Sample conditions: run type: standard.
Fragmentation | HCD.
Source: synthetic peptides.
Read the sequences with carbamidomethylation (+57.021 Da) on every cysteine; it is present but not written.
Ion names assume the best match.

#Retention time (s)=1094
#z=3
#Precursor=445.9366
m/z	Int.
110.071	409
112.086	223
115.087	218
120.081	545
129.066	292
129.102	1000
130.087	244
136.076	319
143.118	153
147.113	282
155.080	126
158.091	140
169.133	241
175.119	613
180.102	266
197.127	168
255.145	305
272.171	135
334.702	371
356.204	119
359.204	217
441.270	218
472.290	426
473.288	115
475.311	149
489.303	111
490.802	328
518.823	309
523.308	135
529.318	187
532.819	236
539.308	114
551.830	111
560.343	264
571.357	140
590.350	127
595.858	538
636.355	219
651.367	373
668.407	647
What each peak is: 175.119 [y1 +R], 272.171 [y2 +P], 359.204 [y3 +S], 472.290 [y4 +L], 571.357 [y5 +V], 441.270 [y8++ +GRP], 490.802 [y9++ +V], 129.066 [b2 +GA], 356.204 [b4 +AR], 334.702 [b7++ +VGR], 489.303 [b10++ +PVL], 532.819 [b11++ +S], 158.091 [y1-NH3], 255.145 [y2-NH3], 560.343 [y10-NH3++], 595.858 [y11-NH3++], 651.367 [b7-NH3], 169.133 [internal-PV-CO], 197.127 [internal-PV], 112.086 [imm. R-NH3]
First choice: GAARVGRPVLSPR (confidence 99%)
Mods: none
Formula: C57H102N22O15
Error: -1.1 ppm
Matched intensity: 49%
Backbone bonds with an ion: 9 of 12
Neutral mass: 1334.788 Da
Residues the ladder does not order: G1-A2, A3-R4, G6-R7